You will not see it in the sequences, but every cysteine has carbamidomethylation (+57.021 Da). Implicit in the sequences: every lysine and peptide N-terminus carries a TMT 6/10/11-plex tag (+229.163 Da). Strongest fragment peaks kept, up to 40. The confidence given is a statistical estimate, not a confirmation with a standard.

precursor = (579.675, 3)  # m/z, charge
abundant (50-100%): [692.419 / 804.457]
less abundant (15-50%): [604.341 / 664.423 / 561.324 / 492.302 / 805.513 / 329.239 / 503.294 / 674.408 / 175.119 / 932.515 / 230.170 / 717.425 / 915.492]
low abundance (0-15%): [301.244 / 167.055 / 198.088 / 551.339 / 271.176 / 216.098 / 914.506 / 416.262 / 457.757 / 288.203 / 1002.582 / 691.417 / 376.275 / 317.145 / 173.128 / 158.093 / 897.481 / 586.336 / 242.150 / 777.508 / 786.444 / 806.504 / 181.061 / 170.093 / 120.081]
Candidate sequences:
1. VYSLIQSLTSQIR | near certain
Modified residues: only the fixed ones; Molecular formula: C75[13C]4H134N19[15N]O23; Calculated mass: 1736.0035 Da; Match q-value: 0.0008; Observed mass: 1736.003 Da
Peaks accounted for:
175.119: y1
288.203: y2
416.262: y3
503.294: y4
604.341: y5
717.425: y6
804.457: y7
932.515: y8
329.239: b1
492.302: b2
692.419: b4
158.093: y1-NH3
271.176: y2-NH3
586.336: y5-H2O
786.444: y7-H2O
914.506: y8-H2O
915.492: y8-NH3
457.757: y8-H2O++
561.324: b3-H2O
674.408: b4-H2O
1002.582: b7-H2O
301.244: a1
551.339: a3
664.423: a4
198.088: internal QS-H2O
216.098: internal QS
242.150: internal IQ
317.145: internal TSQ
230.170: whole tag

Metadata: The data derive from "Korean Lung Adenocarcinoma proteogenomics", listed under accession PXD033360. organism=Homo sapiens. The sample: material: lung tissue; clinical group: never-smoker lung adenocarcinoma without EGFR or ALK alteration; extract: tryptic peptides, high-pH reversed-phase fraction, global proteome; fraction: 14. The sample was digested using trypsin. Peptides were fragmented with HCD and the spectra were recorded on Q Exactive.